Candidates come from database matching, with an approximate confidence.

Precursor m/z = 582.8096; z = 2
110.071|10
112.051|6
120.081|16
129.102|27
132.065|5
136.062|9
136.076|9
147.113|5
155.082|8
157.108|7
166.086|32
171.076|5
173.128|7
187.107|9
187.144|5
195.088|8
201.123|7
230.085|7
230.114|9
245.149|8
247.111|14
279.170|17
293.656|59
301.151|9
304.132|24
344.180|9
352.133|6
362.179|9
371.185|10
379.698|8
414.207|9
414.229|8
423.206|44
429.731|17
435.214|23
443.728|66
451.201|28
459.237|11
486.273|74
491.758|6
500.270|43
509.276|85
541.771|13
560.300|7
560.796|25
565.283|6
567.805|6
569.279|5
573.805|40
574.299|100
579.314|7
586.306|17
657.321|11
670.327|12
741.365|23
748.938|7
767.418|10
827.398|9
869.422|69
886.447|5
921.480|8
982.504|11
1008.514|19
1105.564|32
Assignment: RSARDTAQIF [99%]
Monoisotopic mass: 1163.6047 Da | Precursor error: -0.1 ppm | Matched intensity: 50% | Cleavages seen: 7 of 9 | Residues whose order the peaks leave open: A3-D5
Interpreted peaks: imm(F) (120.081); y1 (166.086); y2 (279.170); b5^2+ (293.656); int TAQ (301.151); b6^2+ (344.180); b7-NH3^2+ (371.185); b7^2+ (379.698); b8-NH3^2+ (435.214); b8^2+ (443.728); b9-NH3^2+ (491.758); b9^2+ (500.270); b5-NH3 (569.279); precursor-H2O^2+ (573.805); precursor-NH3^2+ (574.299); y5 (579.314); b5 (586.306); b6-NH3 (670.327); b7-NH3 (741.365); b8-NH3 (869.422); b8 (886.447); y8 (921.480); b9-NH3 (982.504); y9 (1008.514)

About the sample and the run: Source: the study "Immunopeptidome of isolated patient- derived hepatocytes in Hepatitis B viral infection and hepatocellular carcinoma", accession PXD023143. Sample: Homo sapiens. The peptides were measured without protease digestion. Spectra were acquired by HCD fragmentation; the instrument was Orbitrap Fusion Lumos.